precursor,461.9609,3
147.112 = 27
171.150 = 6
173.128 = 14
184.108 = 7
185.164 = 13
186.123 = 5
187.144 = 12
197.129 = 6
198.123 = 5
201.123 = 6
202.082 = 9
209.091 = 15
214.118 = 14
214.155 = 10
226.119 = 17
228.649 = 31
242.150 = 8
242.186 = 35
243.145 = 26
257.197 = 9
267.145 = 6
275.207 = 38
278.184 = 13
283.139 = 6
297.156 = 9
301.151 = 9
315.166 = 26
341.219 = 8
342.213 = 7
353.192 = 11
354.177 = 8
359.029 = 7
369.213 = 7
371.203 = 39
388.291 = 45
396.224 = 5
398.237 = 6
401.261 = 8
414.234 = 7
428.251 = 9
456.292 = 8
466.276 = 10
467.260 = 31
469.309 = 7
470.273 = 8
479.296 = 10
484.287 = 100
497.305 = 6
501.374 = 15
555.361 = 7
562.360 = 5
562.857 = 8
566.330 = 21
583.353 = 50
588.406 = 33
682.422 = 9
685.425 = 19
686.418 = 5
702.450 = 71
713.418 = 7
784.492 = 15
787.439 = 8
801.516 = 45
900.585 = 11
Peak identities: 147.11 y1 +K, 275.21 y2 +K, 388.29 y3 +L, 501.37 y4 +I, 588.41 y5 +S, 702.45 y6 +N, 801.52 y7 +V, 401.26 y7^2, 900.59 y8 +V, 243.15 b2 +NK, 371.20 b3 +Q, 484.29 b4 +I, 583.35 b5 +V, 682.42 b6 +V, 257.20 y2-H2O, 685.43 y6-NH3, 784.49 y7-NH3, 562.36 y10-H2O^2, 562.86 y10-NH3^2, 226.12 b2-NH3, 353.19 b3-H2O, 354.18 b3-NH3, 466.28 b4-H2O, 467.26 b4-NH3, 566.33 b5-NH3, 456.29 a4, 555.36 a5, 173.13 internal-SI-CO, 186.12 internal-VN-CO, 201.12 internal-SI, 202.08 internal-NS, 214.12 internal-VN, 214.16 internal-QI-CO, 242.15 internal-QI, 242.19 internal-LK, 283.14 internal-VNS-H2O, 297.16 internal-NSI-H2O, 301.15 internal-VNS, 315.17 internal-NSI, 341.22 internal-QIV, 414.23 internal-VNSI, 428.25 internal-NSIL, 469.31 internal-KQIV
Top candidate: NKQIVVNSILKK - 0.99
Mods: none | Formula: C62H114N18O17 | Calculated monoisotopic mass: 1382.8609 Da | Precursor error: -0.0 ppm | Intensity explained: 82% | Bond coverage: 10 of 11 | Precursor neutral mass: 1382.861 Da | Residues whose order the peaks leave open: N1-K2

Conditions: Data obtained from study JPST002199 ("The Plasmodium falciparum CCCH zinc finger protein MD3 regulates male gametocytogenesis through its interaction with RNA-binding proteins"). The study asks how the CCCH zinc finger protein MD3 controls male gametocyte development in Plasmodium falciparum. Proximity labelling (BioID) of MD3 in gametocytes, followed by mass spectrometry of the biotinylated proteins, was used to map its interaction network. The proteins underwent trypsin digestion. The experiment used HCD for fragmentation.